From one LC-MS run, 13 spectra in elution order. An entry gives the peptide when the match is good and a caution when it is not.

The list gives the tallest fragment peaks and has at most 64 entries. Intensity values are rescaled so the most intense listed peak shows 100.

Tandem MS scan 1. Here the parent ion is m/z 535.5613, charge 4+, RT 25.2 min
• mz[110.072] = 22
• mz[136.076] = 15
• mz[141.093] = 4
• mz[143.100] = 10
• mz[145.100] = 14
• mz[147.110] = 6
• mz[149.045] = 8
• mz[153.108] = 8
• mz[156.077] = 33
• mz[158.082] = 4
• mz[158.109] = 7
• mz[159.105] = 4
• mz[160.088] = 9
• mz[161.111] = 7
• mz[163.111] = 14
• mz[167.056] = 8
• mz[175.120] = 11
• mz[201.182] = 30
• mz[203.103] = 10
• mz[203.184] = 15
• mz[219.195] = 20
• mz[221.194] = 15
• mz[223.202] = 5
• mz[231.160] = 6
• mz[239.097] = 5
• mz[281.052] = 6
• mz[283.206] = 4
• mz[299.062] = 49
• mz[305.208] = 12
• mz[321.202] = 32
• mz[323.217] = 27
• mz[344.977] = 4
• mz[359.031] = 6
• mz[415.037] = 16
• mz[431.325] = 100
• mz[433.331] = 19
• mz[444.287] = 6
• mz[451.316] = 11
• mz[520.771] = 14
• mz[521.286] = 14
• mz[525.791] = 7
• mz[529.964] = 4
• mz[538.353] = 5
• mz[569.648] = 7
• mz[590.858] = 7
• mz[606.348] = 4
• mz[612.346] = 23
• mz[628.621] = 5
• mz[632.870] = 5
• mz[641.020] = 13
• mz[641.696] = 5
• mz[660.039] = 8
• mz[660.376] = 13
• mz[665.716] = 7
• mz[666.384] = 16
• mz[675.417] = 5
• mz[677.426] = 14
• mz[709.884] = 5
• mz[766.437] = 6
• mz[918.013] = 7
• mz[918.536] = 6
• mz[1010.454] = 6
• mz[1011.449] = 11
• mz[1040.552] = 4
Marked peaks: y1 = 451.32; y2 = 538.35; y8++ = 766.44; b1++ = 231.16; b6 = 1040.55; b6++ = 520.77; immonium Y = 136.08
Likeliest peptide: (+304.21)-RFPGYDK(+304.21)ESK(+304.21)
Confidence in the match: 90%
Protein's organism: Penaeus vannamei
Precursor neutral mass: 2138.216 Da
Order not shown by the fragments: P3-D6, K7-E8

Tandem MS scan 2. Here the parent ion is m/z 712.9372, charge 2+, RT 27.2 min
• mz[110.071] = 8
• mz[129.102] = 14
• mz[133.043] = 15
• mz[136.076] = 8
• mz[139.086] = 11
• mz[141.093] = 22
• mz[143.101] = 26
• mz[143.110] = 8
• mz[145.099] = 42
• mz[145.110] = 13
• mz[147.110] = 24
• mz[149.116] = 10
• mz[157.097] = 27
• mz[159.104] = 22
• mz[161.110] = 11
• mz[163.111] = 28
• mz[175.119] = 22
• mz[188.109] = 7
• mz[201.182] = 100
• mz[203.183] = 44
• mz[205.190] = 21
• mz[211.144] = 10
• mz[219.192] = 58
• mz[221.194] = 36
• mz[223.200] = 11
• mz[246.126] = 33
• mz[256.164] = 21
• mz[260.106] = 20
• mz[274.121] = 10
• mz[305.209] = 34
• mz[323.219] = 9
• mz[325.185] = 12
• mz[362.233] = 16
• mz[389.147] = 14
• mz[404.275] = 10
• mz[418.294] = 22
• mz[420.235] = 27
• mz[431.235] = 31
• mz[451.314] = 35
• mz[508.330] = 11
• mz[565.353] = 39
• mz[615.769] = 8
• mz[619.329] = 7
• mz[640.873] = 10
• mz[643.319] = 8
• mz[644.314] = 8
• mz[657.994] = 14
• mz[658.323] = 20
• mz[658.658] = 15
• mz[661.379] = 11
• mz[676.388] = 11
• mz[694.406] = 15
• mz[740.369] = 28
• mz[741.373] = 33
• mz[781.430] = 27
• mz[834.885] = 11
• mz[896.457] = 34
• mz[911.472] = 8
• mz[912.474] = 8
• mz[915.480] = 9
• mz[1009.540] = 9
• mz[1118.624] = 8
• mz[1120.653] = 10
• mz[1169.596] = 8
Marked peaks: y1 = 451.31; y2 = 565.35; b1 = 362.23; b4 = 676.39
Likeliest peptide: (+304.21)-GVSQALNK(+304.21)
Confidence in the match: 90%
Protein's organism: Penaeus vannamei
Precursor neutral mass: 1423.860 Da
Order not shown by the fragments: V2-Q4, A5-L6

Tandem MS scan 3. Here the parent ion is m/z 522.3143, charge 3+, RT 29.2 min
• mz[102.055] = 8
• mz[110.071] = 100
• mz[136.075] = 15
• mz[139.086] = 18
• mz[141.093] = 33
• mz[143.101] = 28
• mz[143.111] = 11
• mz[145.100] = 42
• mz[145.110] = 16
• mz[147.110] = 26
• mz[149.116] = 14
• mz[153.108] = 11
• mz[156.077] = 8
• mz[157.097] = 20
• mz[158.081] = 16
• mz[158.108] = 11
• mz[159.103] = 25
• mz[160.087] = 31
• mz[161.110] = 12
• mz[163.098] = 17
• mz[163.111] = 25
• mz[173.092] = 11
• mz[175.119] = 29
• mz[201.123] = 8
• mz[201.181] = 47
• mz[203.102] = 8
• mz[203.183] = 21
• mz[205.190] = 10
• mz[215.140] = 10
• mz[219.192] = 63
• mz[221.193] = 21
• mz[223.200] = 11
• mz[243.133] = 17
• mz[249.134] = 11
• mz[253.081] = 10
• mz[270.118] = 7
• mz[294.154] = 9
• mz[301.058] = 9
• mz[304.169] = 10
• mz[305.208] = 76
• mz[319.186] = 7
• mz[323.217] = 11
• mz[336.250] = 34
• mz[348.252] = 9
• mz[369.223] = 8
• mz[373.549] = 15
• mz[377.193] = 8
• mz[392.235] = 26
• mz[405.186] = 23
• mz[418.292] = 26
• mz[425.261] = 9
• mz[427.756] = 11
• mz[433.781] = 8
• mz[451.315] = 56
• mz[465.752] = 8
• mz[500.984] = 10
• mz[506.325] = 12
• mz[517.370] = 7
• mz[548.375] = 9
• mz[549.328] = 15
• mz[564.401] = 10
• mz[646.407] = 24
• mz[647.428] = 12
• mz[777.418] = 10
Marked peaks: y1 = 451.32; y2 = 564.40; b1 = 418.29; b2 = 517.37; b3 = 646.41; b4++ = 392.24; b5++ = 427.76; precursor-CH4SO+++ = 500.98; immonium E = 102.06; immonium H = 110.07
Likeliest peptide: (+304.21)-LVEHAM(+15.99)IK(+304.21)
Confidence in the match: 99%
Protein's organism: Penaeus vannamei
Precursor neutral mass: 1563.921 Da
Order not shown by the fragments: none

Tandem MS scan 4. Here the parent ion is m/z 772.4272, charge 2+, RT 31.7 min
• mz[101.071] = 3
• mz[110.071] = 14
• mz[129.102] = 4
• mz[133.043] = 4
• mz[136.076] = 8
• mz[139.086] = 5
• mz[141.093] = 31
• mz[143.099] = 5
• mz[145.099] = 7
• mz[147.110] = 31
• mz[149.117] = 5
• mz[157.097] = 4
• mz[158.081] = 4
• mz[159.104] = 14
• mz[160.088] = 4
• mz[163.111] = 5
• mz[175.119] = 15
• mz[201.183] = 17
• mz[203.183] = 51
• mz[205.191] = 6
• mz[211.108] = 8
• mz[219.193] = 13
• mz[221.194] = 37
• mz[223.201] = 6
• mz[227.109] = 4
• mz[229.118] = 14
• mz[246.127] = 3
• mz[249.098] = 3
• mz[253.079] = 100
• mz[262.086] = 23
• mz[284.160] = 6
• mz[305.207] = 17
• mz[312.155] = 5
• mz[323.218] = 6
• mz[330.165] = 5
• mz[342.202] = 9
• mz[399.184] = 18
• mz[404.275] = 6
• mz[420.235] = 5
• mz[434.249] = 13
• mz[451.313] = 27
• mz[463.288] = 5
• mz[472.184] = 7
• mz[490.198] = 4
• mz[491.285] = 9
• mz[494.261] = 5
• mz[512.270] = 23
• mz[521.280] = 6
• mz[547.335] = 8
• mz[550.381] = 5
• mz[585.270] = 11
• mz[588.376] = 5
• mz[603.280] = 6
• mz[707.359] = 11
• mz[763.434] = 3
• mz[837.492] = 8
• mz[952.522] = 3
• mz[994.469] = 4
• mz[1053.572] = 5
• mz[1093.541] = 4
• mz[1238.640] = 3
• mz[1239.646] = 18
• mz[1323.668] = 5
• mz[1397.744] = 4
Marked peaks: y1 = 451.31; y2 = 550.38; y5 = 837.49; y6 = 952.52; y7 = 1053.57; b1 = 491.29; b3 = 707.36; b6 = 994.47; b7 = 1093.54; a1 = 463.29; precursor-H2O++ = 763.43
Likeliest peptide: (+304.21)-WTDGTEVK(+304.21)
Confidence in the match: 90%
Precursor neutral mass: 1542.840 Da
Order not shown by the fragments: G4-E6

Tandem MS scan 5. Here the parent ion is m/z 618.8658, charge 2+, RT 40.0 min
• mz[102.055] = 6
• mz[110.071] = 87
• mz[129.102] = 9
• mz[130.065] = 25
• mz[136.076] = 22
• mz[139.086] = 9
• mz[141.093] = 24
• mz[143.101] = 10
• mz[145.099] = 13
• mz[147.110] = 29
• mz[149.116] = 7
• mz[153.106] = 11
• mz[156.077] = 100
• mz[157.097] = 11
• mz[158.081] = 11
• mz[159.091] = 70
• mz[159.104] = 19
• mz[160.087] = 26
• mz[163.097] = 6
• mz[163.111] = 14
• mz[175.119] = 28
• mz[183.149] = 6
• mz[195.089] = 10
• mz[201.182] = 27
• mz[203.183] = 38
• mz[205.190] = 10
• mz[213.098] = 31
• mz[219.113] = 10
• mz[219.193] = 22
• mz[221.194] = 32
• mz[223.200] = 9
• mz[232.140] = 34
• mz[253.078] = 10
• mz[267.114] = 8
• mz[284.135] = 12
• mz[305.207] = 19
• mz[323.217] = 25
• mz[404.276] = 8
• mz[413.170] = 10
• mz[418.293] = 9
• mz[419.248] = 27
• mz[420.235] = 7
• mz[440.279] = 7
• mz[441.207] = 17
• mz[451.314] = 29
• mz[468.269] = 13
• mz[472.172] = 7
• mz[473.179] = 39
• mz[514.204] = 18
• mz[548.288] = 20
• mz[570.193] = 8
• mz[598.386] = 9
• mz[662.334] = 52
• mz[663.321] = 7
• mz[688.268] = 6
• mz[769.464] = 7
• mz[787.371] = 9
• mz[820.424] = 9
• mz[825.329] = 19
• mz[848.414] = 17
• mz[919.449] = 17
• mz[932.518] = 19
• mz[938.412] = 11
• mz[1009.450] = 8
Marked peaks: y1 = 175.12; y2 = 232.14; b1 = 404.28; immonium Y = 136.08
Likeliest peptide: (+304.21)-VYLLPDGR
Confidence in the match: 50%
Other contenders: something unlisted - 50%
Precursor neutral mass: 1235.717 Da

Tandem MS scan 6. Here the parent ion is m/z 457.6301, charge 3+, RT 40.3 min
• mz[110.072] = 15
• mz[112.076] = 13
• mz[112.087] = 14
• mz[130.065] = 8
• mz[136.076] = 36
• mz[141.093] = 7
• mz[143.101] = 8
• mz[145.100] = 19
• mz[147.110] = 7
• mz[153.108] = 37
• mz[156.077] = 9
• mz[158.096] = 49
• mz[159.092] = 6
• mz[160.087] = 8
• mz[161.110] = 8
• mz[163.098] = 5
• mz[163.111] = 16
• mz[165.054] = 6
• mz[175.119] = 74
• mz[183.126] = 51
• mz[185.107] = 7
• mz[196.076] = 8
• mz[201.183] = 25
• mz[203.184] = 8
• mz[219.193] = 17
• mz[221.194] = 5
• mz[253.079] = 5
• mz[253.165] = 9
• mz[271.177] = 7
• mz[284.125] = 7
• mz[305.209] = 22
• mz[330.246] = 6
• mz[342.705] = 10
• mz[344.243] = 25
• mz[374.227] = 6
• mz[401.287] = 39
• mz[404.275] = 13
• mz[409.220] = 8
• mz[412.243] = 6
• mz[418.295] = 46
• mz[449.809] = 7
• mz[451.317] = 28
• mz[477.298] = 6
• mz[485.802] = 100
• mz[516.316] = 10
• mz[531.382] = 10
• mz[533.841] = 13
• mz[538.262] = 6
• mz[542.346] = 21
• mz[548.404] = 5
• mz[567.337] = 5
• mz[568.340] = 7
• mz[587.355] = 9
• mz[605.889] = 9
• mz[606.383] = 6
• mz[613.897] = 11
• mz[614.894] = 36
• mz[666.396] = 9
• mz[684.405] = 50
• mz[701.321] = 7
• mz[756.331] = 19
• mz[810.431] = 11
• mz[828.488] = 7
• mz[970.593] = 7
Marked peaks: y1 = 175.12; y3 = 401.29; y4 = 516.32; y5 = 587.36; y6 = 684.41; y6++ = 342.71; y8++ = 477.30; b1 = 418.30; b2 = 531.38; b3++ = 344.24; b6 = 970.59; b6++ = 485.80; b7++ = 542.35; y2-NH3 = 271.18; y6-H2O = 666.40; y7-NH3++ = 412.24; b7-NH3++ = 533.84; internal PAD = 284.13; immonium R-NH3 = 112.09
Likeliest peptide: (+304.21)-LLRPADIIR
Confidence in the match: 99%
Protein's organism: Penaeus vannamei
Precursor neutral mass: 1369.868 Da
Order not shown by the fragments: none

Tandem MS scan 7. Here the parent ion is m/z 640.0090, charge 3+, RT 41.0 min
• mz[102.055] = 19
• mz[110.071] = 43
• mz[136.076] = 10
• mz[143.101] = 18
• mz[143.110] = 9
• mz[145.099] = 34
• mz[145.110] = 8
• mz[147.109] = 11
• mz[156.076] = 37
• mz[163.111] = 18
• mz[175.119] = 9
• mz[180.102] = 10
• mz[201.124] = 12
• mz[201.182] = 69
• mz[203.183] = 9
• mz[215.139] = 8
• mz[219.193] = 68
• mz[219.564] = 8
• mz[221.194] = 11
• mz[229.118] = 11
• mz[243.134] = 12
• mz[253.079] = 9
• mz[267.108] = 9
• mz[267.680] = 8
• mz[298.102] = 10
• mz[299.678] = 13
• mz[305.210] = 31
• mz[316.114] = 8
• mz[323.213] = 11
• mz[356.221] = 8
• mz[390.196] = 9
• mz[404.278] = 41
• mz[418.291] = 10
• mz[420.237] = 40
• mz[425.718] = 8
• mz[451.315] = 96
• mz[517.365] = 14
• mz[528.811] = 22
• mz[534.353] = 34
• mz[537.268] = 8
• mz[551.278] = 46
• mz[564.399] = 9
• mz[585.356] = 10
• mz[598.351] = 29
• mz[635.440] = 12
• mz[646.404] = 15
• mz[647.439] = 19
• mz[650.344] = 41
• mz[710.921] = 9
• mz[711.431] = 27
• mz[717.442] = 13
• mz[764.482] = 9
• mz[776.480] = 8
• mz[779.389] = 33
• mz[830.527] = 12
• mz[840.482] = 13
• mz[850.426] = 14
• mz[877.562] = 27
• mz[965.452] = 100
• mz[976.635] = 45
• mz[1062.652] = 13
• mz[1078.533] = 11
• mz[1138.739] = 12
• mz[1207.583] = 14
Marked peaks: y1 = 451.32; y2 = 598.35; y2++ = 299.68; y3 = 711.43; y3++ = 356.22; y4 = 840.48; b1 = 420.24; b2 = 551.28; b3 = 650.34; b4 = 779.39; b5 = 850.43; b6 = 965.45; b7 = 1078.53; b8 = 1207.58; y2-CH4SO = 534.35; y2-CH4SO++ = 267.68; y3-CH4SO = 647.44; y4-CH4SO = 776.48; internal EAD-H2O = 298.10; internal EAD = 316.11; immonium E = 102.06; intact tag = 305.21
Likeliest peptide: (+304.21)-DMVEADIELM(+15.99)K(+304.21)
Confidence in the match: 99%
Protein's organism: Penaeus vannamei
Precursor neutral mass: 1917.005 Da
Order not shown by the fragments: none

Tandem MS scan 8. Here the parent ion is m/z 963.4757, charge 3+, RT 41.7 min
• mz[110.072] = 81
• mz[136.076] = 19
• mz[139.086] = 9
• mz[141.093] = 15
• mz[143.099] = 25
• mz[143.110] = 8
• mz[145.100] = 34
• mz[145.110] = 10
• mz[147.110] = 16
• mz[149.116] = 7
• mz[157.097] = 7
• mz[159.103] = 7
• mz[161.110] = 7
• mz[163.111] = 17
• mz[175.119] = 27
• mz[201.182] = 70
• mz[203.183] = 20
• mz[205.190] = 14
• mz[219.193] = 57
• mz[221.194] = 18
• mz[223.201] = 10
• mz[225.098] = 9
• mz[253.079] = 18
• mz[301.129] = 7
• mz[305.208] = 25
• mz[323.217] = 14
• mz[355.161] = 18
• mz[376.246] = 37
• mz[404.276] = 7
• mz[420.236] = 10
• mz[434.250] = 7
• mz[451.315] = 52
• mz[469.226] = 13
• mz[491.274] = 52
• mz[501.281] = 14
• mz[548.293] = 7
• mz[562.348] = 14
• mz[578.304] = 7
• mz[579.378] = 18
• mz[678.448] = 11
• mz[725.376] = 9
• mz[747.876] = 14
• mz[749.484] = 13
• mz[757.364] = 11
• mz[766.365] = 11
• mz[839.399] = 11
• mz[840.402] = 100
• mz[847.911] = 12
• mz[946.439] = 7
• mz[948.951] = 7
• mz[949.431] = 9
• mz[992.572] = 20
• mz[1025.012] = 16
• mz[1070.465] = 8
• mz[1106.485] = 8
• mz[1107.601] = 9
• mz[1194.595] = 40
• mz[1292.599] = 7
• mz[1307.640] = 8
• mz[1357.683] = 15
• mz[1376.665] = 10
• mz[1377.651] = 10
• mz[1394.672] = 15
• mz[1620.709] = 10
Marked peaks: y1 = 451.32; y2 = 579.38; y3 = 678.45; y4 = 749.48; y7 = 992.57; y8 = 1107.60; y10 = 1357.68; y11++ = 747.88; y17++ = 1025.01; b1 = 376.25; b2 = 491.27; b3 = 578.30; b4 = 725.38; b5 = 840.40; b10 = 1307.64; b11 = 1394.67; b12++ = 766.37; b13++ = 847.91; b18++ = 1070.47; y2-NH3 = 562.35; b11-H2O = 1376.67; b12-H2O++ = 757.36; internal SH = 225.10; internal HY = 301.13; internal DPAA = 355.16; immonium H = 110.07; immonium Y = 136.08
Likeliest peptide: (+304.21)-ADSFDPAADLSHYSDGGEAVQK(+304.21)
Confidence in the match: 99%
Precursor neutral mass: 2887.405 Da
Order not shown by the fragments: P6-L10, G16-E18

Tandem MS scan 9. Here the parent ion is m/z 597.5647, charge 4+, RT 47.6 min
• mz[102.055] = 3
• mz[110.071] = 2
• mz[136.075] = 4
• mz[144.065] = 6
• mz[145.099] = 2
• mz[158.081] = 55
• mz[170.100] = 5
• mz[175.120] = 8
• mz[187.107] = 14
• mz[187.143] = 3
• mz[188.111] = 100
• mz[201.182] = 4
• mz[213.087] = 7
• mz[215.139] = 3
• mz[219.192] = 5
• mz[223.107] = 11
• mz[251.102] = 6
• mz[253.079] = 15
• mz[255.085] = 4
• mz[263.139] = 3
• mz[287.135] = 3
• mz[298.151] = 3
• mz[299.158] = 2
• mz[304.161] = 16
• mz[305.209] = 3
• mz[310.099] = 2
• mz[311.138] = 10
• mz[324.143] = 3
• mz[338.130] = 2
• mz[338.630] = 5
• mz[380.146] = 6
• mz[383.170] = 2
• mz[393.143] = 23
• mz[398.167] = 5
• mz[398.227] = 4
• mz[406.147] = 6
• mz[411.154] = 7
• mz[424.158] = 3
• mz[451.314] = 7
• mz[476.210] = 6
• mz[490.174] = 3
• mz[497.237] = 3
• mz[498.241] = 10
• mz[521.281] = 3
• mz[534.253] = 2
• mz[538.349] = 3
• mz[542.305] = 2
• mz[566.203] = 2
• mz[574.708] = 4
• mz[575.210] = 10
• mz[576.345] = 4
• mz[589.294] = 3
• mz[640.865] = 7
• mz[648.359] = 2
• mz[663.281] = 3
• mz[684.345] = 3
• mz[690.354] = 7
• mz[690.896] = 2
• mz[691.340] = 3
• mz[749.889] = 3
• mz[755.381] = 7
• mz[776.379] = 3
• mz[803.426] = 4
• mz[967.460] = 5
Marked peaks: y1 = 175.12; y4 = 534.25; y5 = 663.28; y6 = 776.38; b7++ = 542.31; b11++ = 749.89; b9-H2O++ = 648.36; immonium E = 102.06; immonium H = 110.07
Likeliest peptide: (+304.21)-SLEAHLQETQGLLEEETR
Confidence in the match: 90%
Protein's organism: Penaeus vannamei
Precursor neutral mass: 2386.230 Da
Order not shown by the fragments: S1-Q7, E8-G11, E15-T17

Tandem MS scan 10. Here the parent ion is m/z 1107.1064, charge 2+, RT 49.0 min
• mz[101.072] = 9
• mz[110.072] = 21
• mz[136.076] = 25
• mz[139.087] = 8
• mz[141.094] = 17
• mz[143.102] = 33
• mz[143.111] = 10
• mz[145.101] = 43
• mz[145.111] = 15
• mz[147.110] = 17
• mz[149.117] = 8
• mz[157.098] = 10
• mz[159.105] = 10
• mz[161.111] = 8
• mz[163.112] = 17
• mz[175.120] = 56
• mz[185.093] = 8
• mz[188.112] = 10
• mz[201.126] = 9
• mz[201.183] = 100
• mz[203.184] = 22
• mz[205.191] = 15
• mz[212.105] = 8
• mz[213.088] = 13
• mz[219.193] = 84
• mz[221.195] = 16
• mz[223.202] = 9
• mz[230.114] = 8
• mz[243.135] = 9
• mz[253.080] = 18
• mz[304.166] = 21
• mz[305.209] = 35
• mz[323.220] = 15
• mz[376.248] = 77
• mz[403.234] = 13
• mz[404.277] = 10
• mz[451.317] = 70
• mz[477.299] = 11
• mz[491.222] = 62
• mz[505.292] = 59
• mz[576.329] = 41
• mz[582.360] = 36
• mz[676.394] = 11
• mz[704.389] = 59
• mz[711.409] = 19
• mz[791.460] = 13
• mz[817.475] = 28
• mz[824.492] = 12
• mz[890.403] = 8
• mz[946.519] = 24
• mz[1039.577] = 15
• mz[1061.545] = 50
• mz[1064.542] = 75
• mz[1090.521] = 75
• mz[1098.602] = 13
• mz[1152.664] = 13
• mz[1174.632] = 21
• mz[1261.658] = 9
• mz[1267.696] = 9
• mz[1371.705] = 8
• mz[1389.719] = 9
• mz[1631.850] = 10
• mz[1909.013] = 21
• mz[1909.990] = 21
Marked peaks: y1 = 451.32; y2 = 582.36; y3 = 711.41; y4 = 824.49; y6 = 1039.58; y7 = 1152.66; y8 = 1267.70; b1 = 376.25; b2 = 505.29; b3 = 576.33; b4 = 704.39; b5 = 817.48; b6 = 946.52; b7 = 1061.55; b8 = 1174.63; b9 = 1261.66; b10 = 1389.72; b12 = 1631.85; b10-H2O = 1371.71; a2 = 477.30; a4 = 676.39; precursor-NH3++ = 1098.60; immonium Q = 101.07
Likeliest peptide: (+304.21)-AEAQLEDLSQLEMK(+304.21)
Confidence in the match: 99%
Protein's organism: Penaeus vannamei
Precursor neutral mass: 2212.198 Da
Order not shown by the fragments: none

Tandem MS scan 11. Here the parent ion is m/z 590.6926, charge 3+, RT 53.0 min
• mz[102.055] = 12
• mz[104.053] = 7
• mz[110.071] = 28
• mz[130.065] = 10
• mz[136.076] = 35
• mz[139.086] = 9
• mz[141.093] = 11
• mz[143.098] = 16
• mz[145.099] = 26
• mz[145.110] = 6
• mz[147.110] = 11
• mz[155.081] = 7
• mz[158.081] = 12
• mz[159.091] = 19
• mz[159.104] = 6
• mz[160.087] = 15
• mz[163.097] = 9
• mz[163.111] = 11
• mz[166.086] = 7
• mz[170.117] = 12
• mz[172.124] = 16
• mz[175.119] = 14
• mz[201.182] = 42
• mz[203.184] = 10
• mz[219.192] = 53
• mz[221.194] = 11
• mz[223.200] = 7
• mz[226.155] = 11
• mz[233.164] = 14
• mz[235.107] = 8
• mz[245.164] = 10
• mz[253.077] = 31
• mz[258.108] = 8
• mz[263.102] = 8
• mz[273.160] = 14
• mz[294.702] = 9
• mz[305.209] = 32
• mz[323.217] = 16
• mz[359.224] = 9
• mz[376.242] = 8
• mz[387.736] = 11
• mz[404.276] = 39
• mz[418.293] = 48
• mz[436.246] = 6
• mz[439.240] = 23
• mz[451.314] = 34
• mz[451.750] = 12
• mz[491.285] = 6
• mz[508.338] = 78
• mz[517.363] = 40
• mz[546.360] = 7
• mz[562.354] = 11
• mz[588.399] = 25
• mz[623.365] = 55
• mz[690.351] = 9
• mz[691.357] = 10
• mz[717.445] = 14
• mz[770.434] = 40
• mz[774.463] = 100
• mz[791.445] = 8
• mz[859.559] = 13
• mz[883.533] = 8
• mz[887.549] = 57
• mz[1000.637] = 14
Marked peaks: y1 = 451.31; y2 = 508.34; y3 = 623.37; y4 = 770.43; b1 = 418.29; b2 = 517.36; b3 = 588.40; b4 = 717.45; b5 = 774.46; b6 = 887.55; b7 = 1000.64; internal FD-CO = 235.11; internal AEG = 258.11; internal FD = 263.10; immonium E = 102.06; intact tag = 305.21
Likeliest peptide: (+304.21)-LVAEGLLFDGK(+304.21)
Confidence in the match: 99%
Protein's organism: Penaeus vannamei
Precursor neutral mass: 1769.056 Da
Order not shown by the fragments: none

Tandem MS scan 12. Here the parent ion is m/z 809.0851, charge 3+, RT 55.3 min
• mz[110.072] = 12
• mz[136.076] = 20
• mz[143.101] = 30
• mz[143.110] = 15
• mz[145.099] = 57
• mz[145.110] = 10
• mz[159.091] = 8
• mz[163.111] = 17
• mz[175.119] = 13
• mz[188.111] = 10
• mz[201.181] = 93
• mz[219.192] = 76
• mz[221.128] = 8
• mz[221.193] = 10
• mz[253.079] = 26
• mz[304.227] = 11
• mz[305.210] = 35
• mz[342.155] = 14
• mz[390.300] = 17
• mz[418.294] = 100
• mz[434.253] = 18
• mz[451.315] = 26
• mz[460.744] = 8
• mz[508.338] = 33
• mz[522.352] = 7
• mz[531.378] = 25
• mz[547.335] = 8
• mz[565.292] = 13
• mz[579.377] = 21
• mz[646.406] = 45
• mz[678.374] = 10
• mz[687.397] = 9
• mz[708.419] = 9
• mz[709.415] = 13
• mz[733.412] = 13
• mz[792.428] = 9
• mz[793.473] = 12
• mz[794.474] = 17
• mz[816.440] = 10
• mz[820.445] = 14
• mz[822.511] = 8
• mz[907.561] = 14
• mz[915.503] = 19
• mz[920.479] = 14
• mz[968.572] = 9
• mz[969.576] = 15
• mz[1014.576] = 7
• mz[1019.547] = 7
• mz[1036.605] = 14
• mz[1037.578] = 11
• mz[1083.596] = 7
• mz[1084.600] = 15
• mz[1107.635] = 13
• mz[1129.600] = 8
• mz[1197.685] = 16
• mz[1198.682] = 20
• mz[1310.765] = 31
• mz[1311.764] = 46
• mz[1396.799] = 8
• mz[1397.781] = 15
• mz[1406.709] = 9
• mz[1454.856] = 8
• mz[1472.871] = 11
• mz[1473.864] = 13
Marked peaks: y1 = 175.12; y5 = 687.40; y6 = 816.44; y7 = 915.50; y8 = 1014.58; y9 = 1129.60; y12 = 1406.71; b1 = 434.25; b2 = 565.29; b3 = 678.37; b4 = 792.43; b5 = 920.48; b6 = 1019.55; immonium Y = 136.08; immonium W = 159.09; intact tag = 305.21
Likeliest peptide: (+304.21)-EMLNQVGGYDVVENWLVR
Confidence in the match: 90%
Protein's organism: Penaeus vannamei
Precursor neutral mass: 2424.233 Da
Order not shown by the fragments: G7-Y9, N14-V17

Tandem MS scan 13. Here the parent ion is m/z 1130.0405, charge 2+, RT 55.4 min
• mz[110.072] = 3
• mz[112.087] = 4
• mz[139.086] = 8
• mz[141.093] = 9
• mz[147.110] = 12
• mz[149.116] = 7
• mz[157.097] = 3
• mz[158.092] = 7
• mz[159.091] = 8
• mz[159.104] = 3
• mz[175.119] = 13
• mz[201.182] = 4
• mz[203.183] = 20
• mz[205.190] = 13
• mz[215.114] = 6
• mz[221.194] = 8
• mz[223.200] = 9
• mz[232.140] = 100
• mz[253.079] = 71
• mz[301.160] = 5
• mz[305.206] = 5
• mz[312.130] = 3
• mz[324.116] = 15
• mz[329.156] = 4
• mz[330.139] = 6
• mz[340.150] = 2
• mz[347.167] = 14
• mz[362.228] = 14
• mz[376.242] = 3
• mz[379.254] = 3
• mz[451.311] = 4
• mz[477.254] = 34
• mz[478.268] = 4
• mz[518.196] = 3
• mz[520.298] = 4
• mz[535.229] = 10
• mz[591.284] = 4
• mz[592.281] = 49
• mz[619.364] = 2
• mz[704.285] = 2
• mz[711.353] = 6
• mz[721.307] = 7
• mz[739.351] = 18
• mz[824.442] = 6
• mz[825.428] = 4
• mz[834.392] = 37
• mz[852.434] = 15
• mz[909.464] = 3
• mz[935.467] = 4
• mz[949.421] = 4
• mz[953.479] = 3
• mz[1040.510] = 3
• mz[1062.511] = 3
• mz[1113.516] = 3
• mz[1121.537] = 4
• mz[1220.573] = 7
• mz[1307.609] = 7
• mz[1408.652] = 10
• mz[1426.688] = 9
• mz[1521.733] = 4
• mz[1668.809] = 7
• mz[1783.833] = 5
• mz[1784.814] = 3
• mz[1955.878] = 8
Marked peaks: y1 = 175.12; y2 = 232.14; y17++ = 949.42; b1 = 362.23; b2 = 477.25; b3 = 592.28; b4 = 739.35; b5 = 852.43; b6 = 953.48; b7 = 1040.51; b11 = 1426.69; y1-NH3 = 158.09; y2-NH3 = 215.11; y3-NH3 = 329.16; b6-H2O = 935.47; a4 = 711.35; a5 = 824.44; precursor-NH3++ = 1121.54; immonium R-NH3 = 112.09; immonium W = 159.09
Likeliest peptide: (+304.21)-GDDFLTSGTLDLWGMNGR
Confidence in the match: 90%
Precursor neutral mass: 2258.066 Da
Order not shown by the fragments: G8-D11, L12-N16

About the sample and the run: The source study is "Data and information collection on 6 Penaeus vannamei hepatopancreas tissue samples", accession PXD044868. Taxon: Penaeus vannamei. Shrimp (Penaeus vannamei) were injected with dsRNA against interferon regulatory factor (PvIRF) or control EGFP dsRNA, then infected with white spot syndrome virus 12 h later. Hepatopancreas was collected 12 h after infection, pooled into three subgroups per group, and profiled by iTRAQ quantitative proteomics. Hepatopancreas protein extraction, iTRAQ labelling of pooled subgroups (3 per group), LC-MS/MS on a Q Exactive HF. Sample conditions: material: hepatopancreas; treatment: white spot syndrome virus infection; time: 12 h post infection. Digestion: trypsin. The data come from Q Exactive HF.